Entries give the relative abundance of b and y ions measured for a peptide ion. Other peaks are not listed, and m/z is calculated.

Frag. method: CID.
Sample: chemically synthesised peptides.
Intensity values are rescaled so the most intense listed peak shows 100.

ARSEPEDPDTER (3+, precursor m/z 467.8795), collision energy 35
(152.584,1) <y2^2+>
(158.092,15) <b3^2+>
(175.119,4) <y1>
(203.108,1) <y3^2+>
(222.614,1) <b4^2+>
(228.146,3) <b2>
(260.622,1) <y4^2+>
(271.140,8) <b5^2+>
(304.162,5) <y2>
(315.178,2) <b3>
(431.183,4) <y7^2+>
(444.220,100) <b4>
(479.709,9) <y8^2+>
(499.215,5) <b9^2+>
(520.236,10) <y4>
(541.273,2) <b5>
(544.231,48) <y9^2+>
(549.739,4) <b10^2+>
(587.747,6) <y10^2+>
(614.260,3) <b11^2+>
(617.289,60) <y5>
(670.315,32) <b6>
(732.316,24) <y6>
(785.342,51) <b7>
(861.358,1) <y7>
(882.395,1) <b8>
(958.411,1) <y8>
(997.422,1) <b9>
(1087.454,1) <y9>
(1098.470,1) <b10>

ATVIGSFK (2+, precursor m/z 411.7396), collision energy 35
(147.113,1) <y1>
(173.092,28) <b2>
(272.160,8) <b3>
(276.163,1) <y5^2+>
(294.181,1) <y2>
(325.697,14) <y6^2+>
(376.221,4) <y7^2+>
(381.213,5) <y3>
(385.245,21) <b4>
(438.235,48) <y4>
(442.266,2) <b5>
(529.298,1) <b6>
(551.319,61) <y5>
(650.387,100) <y6>
(676.366,1) <b7>
(751.435,3) <y7>

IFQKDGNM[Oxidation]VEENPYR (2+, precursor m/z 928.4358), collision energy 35
(261.160,1) <b2>
(338.182,2) <y2>
(389.218,14) <b3>
(435.235,48) <y3>
(475.724,1) <b8^2+>
(517.313,8) <b4>
(525.258,2) <b9^2+>
(527.237,1) <y8^2+>
(549.278,72) <y4>
(584.259,1) <y9^2+>
(589.779,1) <b10^2+>
(612.769,1) <y10^2+>
(632.340,55) <b5>
(654.300,2) <b11^2+>
(670.283,1) <y11^2+>
(678.321,52) <y5>
(689.362,4) <b6>
(711.322,2) <b12^2+>
(734.330,67) <y12^2+>
(759.848,1) <b13^2+>
(798.360,55) <y13^2+>
(803.405,18) <b7>
(807.363,55) <y6>
(841.380,6) <b14^2+>
(871.894,44) <y14^2+>
(906.432,41) <y7>
(950.440,6) <b8>
(1049.508,14) <b9>
(1053.467,20) <y8>
(1167.510,12) <y9>
(1178.551,18) <b10>
(1224.531,93) <y10>
(1307.594,30) <b11>
(1339.558,100) <y11>
(1421.637,30) <b12>
(1467.653,25) <y12>
(1518.689,2) <b13>
(1595.712,4) <y13>
(1681.753,5) <b14>

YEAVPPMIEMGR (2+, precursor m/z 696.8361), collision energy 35
(232.140,1) <y2>
(293.113,9) <b2>
(363.181,2) <y3>
(364.150,20) <b3>
(368.678,1) <y6^2+>
(417.204,1) <y7^2+>
(463.219,33) <b4>
(465.730,19) <y8^2+>
(492.223,1) <y4>
(515.265,1) <y9^2+>
(560.271,3) <b5>
(605.308,3) <y5>
(615.305,2) <y11^2+>
(657.324,2) <b6>
(788.365,2) <b7>
(833.401,2) <y7>
(901.449,1) <b8>
(930.454,100) <y8>
(1029.522,4) <y9>
(1030.491,1) <b9>
(1100.559,5) <y10>
(1218.553,2) <b11>
(1229.602,1) <y11>

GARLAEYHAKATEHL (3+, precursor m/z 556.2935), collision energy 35
(235.148,1) <b5^2+>
(250.129,1) <y4^2+>
(269.161,18) <y2>
(285.167,3) <b3>
(349.695,2) <y6^2+>
(381.201,3) <b7^2+>
(385.214,7) <y7^2+>
(398.203,3) <y3>
(398.251,3) <b4>
(449.730,71) <b8^2+>
(453.743,24) <y8^2+>
(485.249,64) <b9^2+>
(499.251,10) <y4>
(535.275,89) <y9^2+>
(549.296,8) <b10^2+>
(570.288,17) <y5>
(584.815,11) <b11^2+>
(598.331,100) <b6>
(635.315,10) <y11^2+>
(635.339,10) <b12^2+>
(691.857,14) <y12^2+>
(698.383,27) <y6>
(699.860,40) <b13^2+>
(761.394,39) <b7>
(768.389,32) <b14^2+>
(769.420,58) <y7>
(805.426,1) <y14^2+>
(898.453,9) <b8>
(906.479,2) <y8>
(969.490,4) <b9>
(1069.542,1) <y9>
(1097.585,1) <b10>
(1198.585,1) <y10>
(1269.622,1) <y11>
(1269.670,1) <b12>
(1398.712,1) <b13>

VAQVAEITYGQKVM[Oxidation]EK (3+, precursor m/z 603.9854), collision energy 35
(171.113,1) <b2>
(212.099,1) <y3^2+>
(276.155,1) <y2>
(299.171,13) <b3>
(389.710,1) <y6^2+>
(398.240,7) <b4>
(418.221,2) <y7^2+>
(423.191,1) <y3>
(469.277,4) <b5>
(499.752,3) <y8^2+>
(522.259,1) <y4>
(550.276,10) <y9^2+>
(598.320,1) <b6>
(606.818,2) <y10^2+>
(644.848,1) <b12^2+>
(650.354,1) <y5>
(671.340,16) <y11^2+>
(694.383,1) <b13^2+>
(706.858,86) <y12^2+>
(711.404,1) <b7>
(756.392,85) <y13^2+>
(767.900,1) <b14^2+>
(778.413,1) <y6>
(820.422,100) <y14^2+>
(832.422,1) <b15^2+>
(835.434,1) <y7>
(855.940,28) <y15^2+>
(975.515,1) <b9>
(998.498,1) <y8>
(1032.536,1) <b10>
(1099.545,1) <y9>
(1160.595,1) <b11>
(1288.690,1) <b12>
(1341.672,1) <y11>
(1387.758,1) <b13>
(1412.709,1) <y12>

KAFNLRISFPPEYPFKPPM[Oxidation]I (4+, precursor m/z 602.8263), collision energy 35
(174.108,1) <b3^2+>
(200.139,1) <b2>
(231.129,1) <b4^2+>
(244.150,1) <b6^3+>
(279.137,1) <y2>
(301.173,1) <y5^2+>
(310.855,1) <b8^3+>
(347.208,1) <b3>
(359.878,1) <b9^3+>
(365.722,1) <b6^2+>
(374.707,1) <y6^2+>
(376.190,1) <y3>
(392.229,2) <b10^3+>
(461.251,1) <b4>
(465.780,1) <b8^2+>
(473.243,3) <y4>
(539.314,4) <b9^2+>
(554.300,4) <b14^3+>
(569.286,1) <y9^2+>
(574.335,1) <b5>
(587.840,5) <b10^2+>
(601.338,1) <y5>
(603.323,1) <b15^3+>
(612.324,1) <y15^3+>
(617.812,1) <y10^2+>
(636.367,1) <b11^2+>
(646.021,1) <b16^3+>
(666.339,1) <y11^2+>
(678.372,1) <b17^3+>
(700.888,47) <b12^2+>
(710.723,1) <b18^3+>
(730.436,1) <b6>
(739.873,1) <y12^2+>
(748.406,5) <y6>
(782.420,100) <b13^2+>
(783.389,28) <y13^2+>
(843.520,1) <b7>
(845.459,23) <y7>
(904.480,3) <b15^2+>
(930.552,1) <b8>
(968.528,1) <b16^2+>
(974.524,1) <y16^2+>
(1008.522,1) <y8>
(1031.545,1) <y17^2+>
(1065.580,1) <b18^2+>
(1077.620,1) <b9>
(1137.565,1) <y9>
(1174.673,1) <b10>
(1234.618,1) <y10>
(1331.670,1) <y11>
(1400.769,1) <b12>

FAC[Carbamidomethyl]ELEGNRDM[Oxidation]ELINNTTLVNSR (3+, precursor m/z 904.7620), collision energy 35
(262.151,1) <y2>
(294.677,1) <y5^2+>
(345.201,1) <y6^2+>
(376.194,14) <y3>
(379.143,3) <b3>
(475.262,16) <y4>
(508.186,3) <b4>
(509.767,4) <y9^2+>
(539.243,2) <b9^2+>
(566.309,6) <y10^2+>
(588.346,19) <y5>
(596.756,3) <b10^2+>
(621.270,7) <b5>
(670.274,6) <b11^2+>
(687.373,4) <y12^2+>
(689.394,30) <y6>
(734.795,39) <b12^2+>
(750.313,15) <b6>
(760.891,2) <y13^2+>
(790.442,22) <y7>
(791.337,100) <b13^2+>
(807.334,9) <b7>
(818.404,2) <y14^2+>
(847.879,70) <b14^2+>
(896.455,44) <y15^2+>
(921.377,2) <b8>
(953.476,6) <y16^2+>
(961.922,6) <b16^2+>
(981.987,8) <y17^2+>
(1018.528,49) <y9>
(1046.508,16) <y18^2+>
(1062.970,10) <b18^2+>
(1077.478,10) <b9>
(1103.050,9) <y19^2+>
(1119.512,9) <b19^2+>
(1131.612,18) <y10>
(1167.571,5) <y20^2+>
(1169.046,9) <b20^2+>
(1192.505,5) <b10>
(1226.068,2) <b21^2+>
(1244.696,4) <y11>
(1247.587,4) <y21^2+>
(1339.541,4) <b11>
(1373.738,2) <y12>
(1468.583,6) <b12>
(1520.774,1) <y13>
(1581.667,2) <b13>
(1635.801,1) <y14>
(1694.751,2) <b14>
(1791.902,1) <y15>
(1808.794,1) <b15>
(1922.837,1) <b16>